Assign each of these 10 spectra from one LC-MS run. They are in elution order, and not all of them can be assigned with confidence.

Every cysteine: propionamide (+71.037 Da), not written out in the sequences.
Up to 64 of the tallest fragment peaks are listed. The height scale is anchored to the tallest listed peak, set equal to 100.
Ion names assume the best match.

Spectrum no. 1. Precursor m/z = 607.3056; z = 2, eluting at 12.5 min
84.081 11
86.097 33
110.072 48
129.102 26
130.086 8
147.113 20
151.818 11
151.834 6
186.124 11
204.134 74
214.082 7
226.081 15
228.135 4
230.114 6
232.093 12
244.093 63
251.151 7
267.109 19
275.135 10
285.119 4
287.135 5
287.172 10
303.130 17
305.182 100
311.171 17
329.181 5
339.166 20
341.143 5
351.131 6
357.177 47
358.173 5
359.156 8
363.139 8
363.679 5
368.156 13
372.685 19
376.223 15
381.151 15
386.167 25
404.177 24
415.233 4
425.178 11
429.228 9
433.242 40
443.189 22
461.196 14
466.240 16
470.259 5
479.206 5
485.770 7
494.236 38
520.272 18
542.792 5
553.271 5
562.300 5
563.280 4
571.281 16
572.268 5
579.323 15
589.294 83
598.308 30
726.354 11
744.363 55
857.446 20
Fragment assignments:
y(1)+ 147.113
y(2)+ 204.134
y(3)+ 305.182
y(4)+ 376.223
y(5)+ 433.242
y(6)+ 520.272
y(8)+ 744.363
y(8)++ 372.685
y(9)+ 857.446
y(9)++ 429.228
y(10)++ 485.770
y(11)++ 542.792
b(2)+ 244.093
b(3)+ 357.177
b(4)+ 470.259
y(1)-H2O+ 129.102
y(1)-NH3+ 130.086
y(2)-H2O+ 186.124
y(3)-H2O+ 287.172
y(5)-H2O+ 415.233
y(7)-H2O+ 589.294
y(8)-H2O+ 726.354
y(8)-H2O++ 363.679
b(2)-H2O+ 226.081
b(3)-H2O+ 339.166
a(3)+ 329.181
precursor-H2O++ 598.308
int(SSG-H2O) 214.082
int(NI) 228.135
int(GAT) 230.114
int(SSG) 232.093
int(IH) 251.151
int(GATG) 287.135
int(SSGA) 303.130
imm K-NH3 84.081
imm L/I 86.097
imm H 110.072
Match: ENIIHSSGATGK
Confidence: 0.90
Chemical formula: C50H84N16O19
Mass error: -10.9 ppm
Neutral mass: 1212.597 Da

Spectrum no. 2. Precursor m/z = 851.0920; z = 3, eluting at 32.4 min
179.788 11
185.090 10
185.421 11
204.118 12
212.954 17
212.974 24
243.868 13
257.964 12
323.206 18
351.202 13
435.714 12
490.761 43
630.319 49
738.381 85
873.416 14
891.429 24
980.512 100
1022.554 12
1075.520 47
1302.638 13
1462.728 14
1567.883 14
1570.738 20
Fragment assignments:
y(6)+ 630.319
y(10)+ 980.512
y(10)++ 490.761
y(15)++ 738.381
b(9)+ 891.429
b(11)+ 1075.520
b(16)+ 1570.738
b(9)-H2O+ 873.416
int(PS) 185.090
int(PGPV) 351.202
Match: KYGGNVGSQPSPPATEPGPVPSSPSR at M+1
Confidence: 0.60
Neutral mass: 2550.254 Da (M+1 peak)

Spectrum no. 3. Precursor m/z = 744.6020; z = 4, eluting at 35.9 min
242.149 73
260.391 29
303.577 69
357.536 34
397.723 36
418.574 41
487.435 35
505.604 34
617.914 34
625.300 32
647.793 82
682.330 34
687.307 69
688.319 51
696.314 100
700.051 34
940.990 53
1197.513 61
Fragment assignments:
y(6)+ 682.330
y(11)+ 1197.513
y(12)++ 647.793
y(13)++ 696.314
b(2)+ 242.149
y(13)-H2O++ 687.307
Match: IQVSSEKEPAADAGAEPPPTDSDPTYSSK at M+1
Confidence: 0.60
Neutral mass: 2974.379 Da (M+1 peak)

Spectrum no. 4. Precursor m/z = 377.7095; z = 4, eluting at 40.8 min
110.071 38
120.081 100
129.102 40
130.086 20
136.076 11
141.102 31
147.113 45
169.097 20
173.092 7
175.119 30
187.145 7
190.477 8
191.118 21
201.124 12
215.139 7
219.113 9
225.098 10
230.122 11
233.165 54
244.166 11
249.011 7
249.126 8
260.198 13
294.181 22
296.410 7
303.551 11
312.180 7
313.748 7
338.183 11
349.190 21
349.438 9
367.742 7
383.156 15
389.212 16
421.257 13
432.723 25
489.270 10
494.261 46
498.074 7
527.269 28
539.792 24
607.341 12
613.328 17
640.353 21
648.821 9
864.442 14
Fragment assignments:
y(1)+ 175.119
y(2)+ 312.180
y(4)+ 527.269
y(5)+ 640.353
y(6)++ 389.212
y(7)+ 864.442
y(7)++ 432.723
y(8)++ 489.270
y(9)++ 539.792
y(10)++ 613.328
y(12)++++ 349.190
int(LSH) 338.183
imm H 110.071
imm F 120.081
y(12)++++ isotope 349.438
Match: LPAFTLSHLQSHR at M+1
Confidence: 0.99
Chemical formula: C68H107N21O18
Neutral mass: 1506.809 Da (M+1 peak)

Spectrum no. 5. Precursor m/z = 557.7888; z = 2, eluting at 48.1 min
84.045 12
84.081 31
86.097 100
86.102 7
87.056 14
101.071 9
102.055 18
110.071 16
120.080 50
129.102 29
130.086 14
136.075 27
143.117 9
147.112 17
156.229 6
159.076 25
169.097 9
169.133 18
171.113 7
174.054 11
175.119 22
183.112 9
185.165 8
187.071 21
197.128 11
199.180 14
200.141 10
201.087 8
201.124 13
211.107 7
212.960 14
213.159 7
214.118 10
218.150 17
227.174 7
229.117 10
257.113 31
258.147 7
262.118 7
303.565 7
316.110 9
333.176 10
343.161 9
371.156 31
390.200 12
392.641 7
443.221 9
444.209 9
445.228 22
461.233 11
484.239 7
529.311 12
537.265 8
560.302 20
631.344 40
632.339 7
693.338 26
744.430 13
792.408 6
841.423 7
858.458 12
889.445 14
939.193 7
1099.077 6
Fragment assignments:
y(1)+ 147.112
y(2)+ 218.150
y(3)+ 333.176
y(4)+ 461.233
y(5)+ 560.302
y(6)+ 631.344
y(7)+ 744.430
y(8)+ 858.458
b(2)+ 257.113
b(3)+ 371.156
b(4)+ 484.239
y(1)-H2O+ 129.102
y(1)-NH3+ 130.086
y(2)-H2O+ 200.141
y(2)-NH3+ 201.124
y(4)-H2O+ 443.221
y(4)-NH3+ 444.209
b(5)-H2O+ 537.265
a(2)+ 229.117
a(3)+ 343.161
imm E-H2O 84.045
imm K-NH3 84.081
imm L/I 86.097
imm N 87.056
imm Q 101.071
imm E 102.055
Match: (+27.99)-EVNLAVQDAK
Confidence: 0.90
Chemical formula: C47H79N13O18
Mass error: -3.2 ppm
Neutral mass: 1113.563 Da

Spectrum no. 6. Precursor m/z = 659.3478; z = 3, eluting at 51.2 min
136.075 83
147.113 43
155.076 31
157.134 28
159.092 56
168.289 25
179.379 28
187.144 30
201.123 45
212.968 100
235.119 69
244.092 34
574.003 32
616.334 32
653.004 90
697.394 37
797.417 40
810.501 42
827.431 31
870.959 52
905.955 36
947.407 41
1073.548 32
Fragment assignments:
y(1)+ 147.113
y(6)+ 616.334
y(14)++ 797.417
y(15)++ 870.959
b(2)+ 235.119
b(16)-H2O++ 905.955
precursor-H2O+++ 653.004
imm W 159.092
Match: HPFLEWARPPQPSGVEK at M+1
Confidence: 0.85
Chemical formula: C92H135N25O24
Neutral mass: 1975.022 Da (M+1 peak)

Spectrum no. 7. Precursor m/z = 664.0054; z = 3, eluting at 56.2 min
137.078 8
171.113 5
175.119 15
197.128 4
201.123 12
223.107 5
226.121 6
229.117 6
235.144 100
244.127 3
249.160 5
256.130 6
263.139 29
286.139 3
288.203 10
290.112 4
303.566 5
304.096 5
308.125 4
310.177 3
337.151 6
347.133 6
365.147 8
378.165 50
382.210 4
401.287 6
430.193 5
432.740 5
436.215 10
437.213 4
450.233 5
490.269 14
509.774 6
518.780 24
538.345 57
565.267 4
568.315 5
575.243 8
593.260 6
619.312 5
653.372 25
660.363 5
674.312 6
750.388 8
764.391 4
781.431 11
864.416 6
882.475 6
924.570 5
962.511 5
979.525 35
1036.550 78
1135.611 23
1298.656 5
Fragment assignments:
y(1)+ 175.119
y(2)+ 288.203
y(3)+ 401.287
y(4)+ 538.345
y(5)+ 653.372
y(6)+ 781.431
y(7)+ 882.475
y(8)+ 979.525
y(8)++ 490.269
y(9)+ 1036.550
y(9)++ 518.780
y(10)+ 1135.611
y(10)++ 568.315
y(14)++ 750.388
b(2)+ 263.139
b(3)+ 378.165
y(7)-H2O++ 432.740
y(8)-NH3+ 962.511
y(9)-H2O++ 509.774
b(7)-H2O+ 674.312
a(2)+ 235.144
int(LG) 171.113
int(DL-CO) 201.123
int(DL) 229.117
int(GPT) 256.130
int(DLG) 286.139
int(GSY-H2O) 290.112
int(GSY) 308.125
int(GGSY) 365.147
Match: YVDLGGSYVGPTQN(+0.98)HILR
Confidence: 0.99
Chemical formula: C89H136N24O28
Mass error: -0.6 ppm
Neutral mass: 1988.994 Da

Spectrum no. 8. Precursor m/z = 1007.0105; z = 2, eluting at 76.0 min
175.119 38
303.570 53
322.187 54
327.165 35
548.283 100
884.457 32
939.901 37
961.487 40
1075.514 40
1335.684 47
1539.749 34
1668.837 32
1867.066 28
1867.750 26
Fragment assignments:
y(1)+ 175.119
y(2)+ 322.187
y(4)+ 548.283
y(7)+ 961.487
y(8)+ 1075.514
y(10)+ 1335.684
y(12)+ 1539.749
b(4)-H2O+ 327.165
Match: SASVQGFFLNHYLPEFR at M+1
Confidence: 0.85
Alternative assignments: SASVQ(+0.98)GFFLNHYLPEFR - 0.05
Deamidation and a 13C precursor both add about 1 Da.
Chemical formula: C95H134N24O25
Neutral mass: 2012.006 Da (M+1 peak)

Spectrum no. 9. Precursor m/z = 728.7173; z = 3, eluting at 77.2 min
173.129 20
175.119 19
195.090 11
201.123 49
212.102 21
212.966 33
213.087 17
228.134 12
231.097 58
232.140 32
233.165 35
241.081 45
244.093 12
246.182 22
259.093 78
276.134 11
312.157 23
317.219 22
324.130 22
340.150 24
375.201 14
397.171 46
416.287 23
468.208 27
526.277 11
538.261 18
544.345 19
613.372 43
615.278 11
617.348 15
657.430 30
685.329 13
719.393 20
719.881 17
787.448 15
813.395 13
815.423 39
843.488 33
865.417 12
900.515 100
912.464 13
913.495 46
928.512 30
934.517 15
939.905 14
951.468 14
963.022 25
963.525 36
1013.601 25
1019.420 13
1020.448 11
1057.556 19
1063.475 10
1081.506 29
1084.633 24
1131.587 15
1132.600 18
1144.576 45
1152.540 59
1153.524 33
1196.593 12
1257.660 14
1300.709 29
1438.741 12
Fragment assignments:
y(2)+ 246.182
y(3)+ 317.219
y(4)+ 416.287
y(5)+ 544.345
y(6)+ 657.430
y(8)+ 843.488
y(9)+ 900.515
y(10)+ 1013.601
y(11)+ 1084.633
y(13)+ 1300.709
y(14)++ 719.393
y(18)++ 913.495
y(19)++ 963.022
b(2)+ 259.093
b(2)-H2O+ 241.081
b(3)-H2O+ 340.150
b(4)-H2O+ 397.171
b(5)-H2O+ 468.208
b(6)-H2O+ 615.278
b(8)-H2O+ 865.417
b(10)-H2O+ 1081.506
b(11)-H2O+ 1152.540
a(2)+ 231.097
int(QV) 228.134
int(GDA) 244.093
int(GAF) 276.134
int(VGAF) 375.201
y(19)++ isotope 963.525
Match: EEVGAFLHSEALGDALQVAVK at M+1
Confidence: 0.99
Chemical formula: C97H155N25O32
Neutral mass: 2183.130 Da (M+1 peak)

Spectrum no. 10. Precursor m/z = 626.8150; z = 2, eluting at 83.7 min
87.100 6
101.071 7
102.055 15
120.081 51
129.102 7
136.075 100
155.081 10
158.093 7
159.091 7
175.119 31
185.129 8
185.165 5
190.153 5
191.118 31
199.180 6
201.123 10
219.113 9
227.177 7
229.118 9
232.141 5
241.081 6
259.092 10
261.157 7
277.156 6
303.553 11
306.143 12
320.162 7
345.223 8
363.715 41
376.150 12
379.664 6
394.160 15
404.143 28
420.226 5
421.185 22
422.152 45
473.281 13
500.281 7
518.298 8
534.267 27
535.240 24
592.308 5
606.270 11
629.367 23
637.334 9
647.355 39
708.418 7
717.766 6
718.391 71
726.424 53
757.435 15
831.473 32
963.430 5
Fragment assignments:
y(1)+ 175.119
y(3)+ 421.185
y(4)+ 534.267
y(5)+ 647.355
y(6)+ 718.391
y(7)+ 831.473
b(2)+ 259.092
b(3)+ 422.152
b(4)+ 535.240
b(5)+ 606.270
y(1)-NH3+ 158.093
b(2)-H2O+ 241.081
b(3)-H2O+ 404.143
a(3)+ 394.160
int(LA) 185.129
int(IL-CO) 199.180
int(IL) 227.177
int(YL) 277.156
imm E 102.055
imm Y 136.075
Match: (+27.99)-ETYLAILMDR
Confidence: 0.90
Chemical formula: C55H89N13O18S
Mass error: -1.2 ppm
Neutral mass: 1251.615 Da

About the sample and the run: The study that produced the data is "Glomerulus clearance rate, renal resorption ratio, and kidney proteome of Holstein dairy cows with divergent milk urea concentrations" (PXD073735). The sample was prepared from Bos taurus. Sample conditions: strain: German Holstein; material: kidney cortex and medulla; medium: total mixed ration, 15% crude protein. Proteolysis: trypsin. Analysis was carried out on Q Exactive HF.